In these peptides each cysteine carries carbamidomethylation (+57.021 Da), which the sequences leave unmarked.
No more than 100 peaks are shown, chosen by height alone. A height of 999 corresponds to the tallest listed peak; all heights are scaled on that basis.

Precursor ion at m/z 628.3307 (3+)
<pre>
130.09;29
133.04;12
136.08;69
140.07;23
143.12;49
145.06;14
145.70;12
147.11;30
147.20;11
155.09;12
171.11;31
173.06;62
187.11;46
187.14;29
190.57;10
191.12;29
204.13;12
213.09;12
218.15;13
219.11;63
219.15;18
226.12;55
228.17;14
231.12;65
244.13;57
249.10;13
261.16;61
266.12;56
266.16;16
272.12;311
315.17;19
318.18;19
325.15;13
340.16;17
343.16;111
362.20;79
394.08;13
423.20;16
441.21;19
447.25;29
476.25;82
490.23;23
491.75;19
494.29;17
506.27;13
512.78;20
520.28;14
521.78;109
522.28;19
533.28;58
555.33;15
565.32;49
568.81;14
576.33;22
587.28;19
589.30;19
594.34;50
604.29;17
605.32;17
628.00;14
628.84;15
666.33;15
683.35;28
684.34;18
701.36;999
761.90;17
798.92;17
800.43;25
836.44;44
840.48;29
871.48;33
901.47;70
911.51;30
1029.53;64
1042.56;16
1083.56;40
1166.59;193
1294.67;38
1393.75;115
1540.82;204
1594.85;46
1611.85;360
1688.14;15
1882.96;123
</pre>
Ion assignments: 701.36 = y7 | 1611.85 = y15 | 272.12 = b3 | 1540.82 = y14 | 1166.59 = y11 | 1393.75 = y13 | 343.16 = b4 | 476.25 = y5 | 362.20 = y4 | 901.47 = y9 | 1029.53 = y10 | 219.11 = internal-AF | 173.06 = b2 | 261.16 = y3 | 533.28 = b10-H2O++ | 244.13 = a3 | 266.12 = internal-HQ | 226.12 = internal-PQ | 143.12 = internal-VA-CO | 1594.85 = y15-NH3 | 187.11 = y2-NH3 | 836.44 = b8-H2O | 1083.56 = b10 | 1294.67 = y12 | 171.11 = internal-VA | 147.11 = y1 | 130.09 = y1-NH3 | 191.12 = internal-AF-CO | 683.35 = y7-H2O | 800.43 = y8 | 490.23 = b5 | 318.18 = internal-VAF | 315.17 = a4 | 589.30 = b6 | 441.21 = internal-PQNT | 587.28 = y6-NH3 | 491.75 = b9++ | 684.34 = y7-NH3 | 604.29 = y6 | 340.16 = internal-PQN | 761.90 = y14-H2O++ | 266.16 = internal-KH | 145.06 = a2 | 228.17 = internal-VK | 325.15 = b4-H2O | 506.27 = y10-H2O++ | 204.13 = y2
Interpretation: GDVAFVKHQTVPQNTGGK
Reliability: 99%
Modified residues: none
Theoretical neutral mass: 1881.9697 Da
Intensity explained: 79%
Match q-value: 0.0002
Observed mass: 1881.970 Da

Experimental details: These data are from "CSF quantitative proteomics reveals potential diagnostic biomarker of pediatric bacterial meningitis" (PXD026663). Source organism: Homo sapiens. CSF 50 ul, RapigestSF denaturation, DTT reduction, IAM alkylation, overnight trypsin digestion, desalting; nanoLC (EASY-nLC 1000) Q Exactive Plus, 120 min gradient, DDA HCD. Sample conditions: material: cerebrospinal fluid. enzyme=trypsin. These are deconvoluted peaks, so an ion of higher charge, the precursor included, can appear at its 1+ m/z.